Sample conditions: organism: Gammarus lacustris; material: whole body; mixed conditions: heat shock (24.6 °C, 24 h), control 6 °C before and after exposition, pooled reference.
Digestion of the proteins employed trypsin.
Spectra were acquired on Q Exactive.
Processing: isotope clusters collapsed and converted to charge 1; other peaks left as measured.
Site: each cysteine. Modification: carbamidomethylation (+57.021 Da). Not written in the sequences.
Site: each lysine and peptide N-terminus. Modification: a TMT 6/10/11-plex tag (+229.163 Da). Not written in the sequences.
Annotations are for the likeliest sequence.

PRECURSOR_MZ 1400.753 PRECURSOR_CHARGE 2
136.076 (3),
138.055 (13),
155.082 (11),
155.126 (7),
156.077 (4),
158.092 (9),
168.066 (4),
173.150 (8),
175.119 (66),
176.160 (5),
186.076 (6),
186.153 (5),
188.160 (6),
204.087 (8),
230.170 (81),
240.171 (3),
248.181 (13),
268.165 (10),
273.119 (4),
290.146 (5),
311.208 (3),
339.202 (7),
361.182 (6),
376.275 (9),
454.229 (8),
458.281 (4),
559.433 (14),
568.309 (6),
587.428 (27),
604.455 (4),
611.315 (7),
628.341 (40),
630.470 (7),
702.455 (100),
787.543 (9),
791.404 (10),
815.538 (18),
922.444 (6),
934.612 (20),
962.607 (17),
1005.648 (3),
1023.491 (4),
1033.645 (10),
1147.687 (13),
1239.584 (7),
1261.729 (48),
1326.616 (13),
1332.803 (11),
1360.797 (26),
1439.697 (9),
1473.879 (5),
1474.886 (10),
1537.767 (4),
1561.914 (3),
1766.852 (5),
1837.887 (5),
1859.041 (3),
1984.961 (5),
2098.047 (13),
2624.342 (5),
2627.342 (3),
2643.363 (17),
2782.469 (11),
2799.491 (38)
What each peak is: 136.076 immonium Y, 155.082 int(PG), 158.092 y1-NH3, 175.119 y1, 230.170 intact tag, 268.165 int(PGI), 273.119 y2-NH3, 290.146 y2, 339.202 int(PGIA), 361.182 y3, 454.229 int(PGIAD), 559.433 a1, 587.428 b1, 611.315 y6-NH3, 628.341 y6, 702.455 b2, 787.543 a3, 791.404 y7, 815.538 b3, 922.444 y8, 934.612 a4, 962.607 b4, 1005.648 a5, 1023.491 y9, 1033.645 b5, 1147.687 b6, 1261.729 b7, 1332.803 a8, 1360.797 b8, 1473.879 b9, 1474.886 b9 isotope, 1537.767 y15, 1859.041 b14-H2O
Match: KDLFANNVLSGGTTMYPGIADR with an M+2 precursor
ID confidence: 99%
Calculated monoisotopic mass: 2797.4838 Da
Cleavages seen: 16 of 21
Precursor neutral mass: 2799.491 Da (M+2 peak)